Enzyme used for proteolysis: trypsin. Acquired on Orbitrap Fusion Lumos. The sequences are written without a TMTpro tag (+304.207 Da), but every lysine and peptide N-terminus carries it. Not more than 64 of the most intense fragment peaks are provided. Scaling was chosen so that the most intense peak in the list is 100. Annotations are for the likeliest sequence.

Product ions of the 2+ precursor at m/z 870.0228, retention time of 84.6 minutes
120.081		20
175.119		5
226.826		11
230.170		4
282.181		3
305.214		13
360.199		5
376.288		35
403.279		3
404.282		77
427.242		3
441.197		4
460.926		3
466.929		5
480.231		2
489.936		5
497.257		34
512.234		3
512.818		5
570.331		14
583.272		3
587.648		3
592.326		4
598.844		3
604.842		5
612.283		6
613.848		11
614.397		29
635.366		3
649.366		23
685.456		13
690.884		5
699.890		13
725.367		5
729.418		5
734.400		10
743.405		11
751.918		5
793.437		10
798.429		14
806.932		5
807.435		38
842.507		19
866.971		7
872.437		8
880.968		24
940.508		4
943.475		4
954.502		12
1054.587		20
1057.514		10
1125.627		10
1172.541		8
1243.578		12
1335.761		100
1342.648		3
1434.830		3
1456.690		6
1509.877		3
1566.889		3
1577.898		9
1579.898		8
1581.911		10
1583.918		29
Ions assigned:
* 175.119 = y1 +R
* 614.397 = y6
* 729.418 = y7 +D
* 842.507 = y8 +I
* 1054.587 = y10 +PD
* 1335.761 = y13 +PLA
* 404.282 = b1 +V
* 685.456 = b4 +PLA
* 940.508 = y9-NH3
* 376.288 = a1
* 282.181 = internal-PLA
* 441.197 = internal-PDID
* 512.234 = internal-PDIDA
* 583.272 = internal-PDIDAA
* 305.214 = whole tag
Assignment: VPLAPDIDAAIIAR
Est. probability: 90%
Modified residues: only the fixed ones
Chemical formula: C73[13C]7H136N18[15N]2O22
Calculated monoisotopic mass: 1738.0314 Da
Error: -0.2 ppm
Share of listed intensity explained: 42%
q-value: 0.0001
Precursor neutral mass: 1738.031 Da
Order not fixed by the main ion series: P2-A4, P5-D6, A9-A13